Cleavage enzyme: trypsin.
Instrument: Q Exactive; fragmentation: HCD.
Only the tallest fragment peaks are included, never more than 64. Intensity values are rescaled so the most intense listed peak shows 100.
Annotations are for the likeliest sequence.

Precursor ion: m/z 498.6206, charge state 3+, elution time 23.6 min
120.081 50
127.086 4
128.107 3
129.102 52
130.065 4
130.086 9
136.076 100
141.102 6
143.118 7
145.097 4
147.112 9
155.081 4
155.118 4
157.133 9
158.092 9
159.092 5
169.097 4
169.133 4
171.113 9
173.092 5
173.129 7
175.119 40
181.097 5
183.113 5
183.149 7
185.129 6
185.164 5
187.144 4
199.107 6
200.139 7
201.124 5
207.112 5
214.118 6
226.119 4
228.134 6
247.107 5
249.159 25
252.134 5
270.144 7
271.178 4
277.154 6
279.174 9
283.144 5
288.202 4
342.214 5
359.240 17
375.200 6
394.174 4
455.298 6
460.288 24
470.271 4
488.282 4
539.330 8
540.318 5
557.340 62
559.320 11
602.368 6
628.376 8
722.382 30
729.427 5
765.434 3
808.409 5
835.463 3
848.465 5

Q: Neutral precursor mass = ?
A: Using (m/z − 1.00728) × 3, the mass is 1492.840 Da.

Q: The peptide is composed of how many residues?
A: 13 residues.

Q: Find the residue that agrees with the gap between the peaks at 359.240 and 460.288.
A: The gap equals 101.048 and corresponds to threonine (T), which has a residue mass of 101.048.

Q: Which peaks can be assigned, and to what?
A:
imm. F	120.081
imm. Y	136.076
AP-CO internal	141.102
TA-CO internal	145.097
TA-H2O internal	155.081
AI-CO internal	157.133
y1-NH3	158.092
AP internal	169.097
PT-CO internal	171.113
TA internal	173.092
y1	175.119
PT-H2O internal	181.097
AI internal	185.129
PT internal	199.107
NI-CO internal	200.139
VN internal	214.118
NI internal	228.134
TAP-H2O internal	252.134
TAP internal	270.144
y2-NH3	271.178
y5^2	279.174
y2	288.202
b3	342.214
y3	359.240
NIF internal	375.200
b4	455.298
y4	460.288
y5-H2O	539.330
y5-NH3	540.318
y5	557.340
b5	602.368
y6	628.376
y7	729.427
b6	765.434
b7-H2O	848.465

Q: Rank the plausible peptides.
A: KVNIFYTAPTAIR, confident

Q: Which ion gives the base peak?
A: The signal at m/z 136.076 is annotated imm. Y: the immonium ion of tyrosine.